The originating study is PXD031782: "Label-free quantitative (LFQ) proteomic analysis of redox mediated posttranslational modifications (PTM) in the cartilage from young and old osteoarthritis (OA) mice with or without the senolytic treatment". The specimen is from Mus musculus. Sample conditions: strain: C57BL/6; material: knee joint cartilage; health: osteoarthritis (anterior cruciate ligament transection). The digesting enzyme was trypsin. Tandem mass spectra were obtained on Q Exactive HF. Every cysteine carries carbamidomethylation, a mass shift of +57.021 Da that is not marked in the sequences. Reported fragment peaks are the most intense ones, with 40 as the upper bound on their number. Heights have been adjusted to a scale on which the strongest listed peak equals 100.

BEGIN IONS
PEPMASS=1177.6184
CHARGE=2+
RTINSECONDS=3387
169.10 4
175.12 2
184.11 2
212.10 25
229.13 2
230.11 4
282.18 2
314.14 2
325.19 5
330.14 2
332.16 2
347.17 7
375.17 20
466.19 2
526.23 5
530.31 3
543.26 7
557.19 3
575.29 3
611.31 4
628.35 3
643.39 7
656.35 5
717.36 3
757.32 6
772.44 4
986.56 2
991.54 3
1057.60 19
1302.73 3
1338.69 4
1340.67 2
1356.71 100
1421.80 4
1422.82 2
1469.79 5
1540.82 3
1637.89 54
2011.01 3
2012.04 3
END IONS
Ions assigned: 175.12 y1 +R; 530.31 y4 +QNL; 643.39 y5 +I; 772.44 y6 +E; 986.56 y8 +TL; 1057.60 y9 +A; 1356.71 y12 +PSD; 1469.79 y13 +I; 1540.82 y14 +A; 1637.89 y15 +P; 2012.04 y18 +PNY; 230.11 b2 +(carb)-VS; 717.36 b6; 1338.69 y12-H2O; 212.10 b2-H2O; 325.19 b3-H2O; 169.10 internal PA; 282.18 internal PAI; 332.16 internal YPA; 375.17 internal PNY; 543.26 internal PNYPA
Proposed peptide: (carb)-VSLPNYPAIPSDATLEIQNLR [fairly high, 85%]
Calculated monoisotopic mass: 2353.2278 Da; Precursor error: -2.3 ppm; Share of listed intensity explained: 82%; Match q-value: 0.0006; Protein: Aggrecan core protein (Acan, Q61282); Location: 104-124; Order taken from the database: V1-S2, P4-Y6, P10-D12, T14-L15, Q18-L20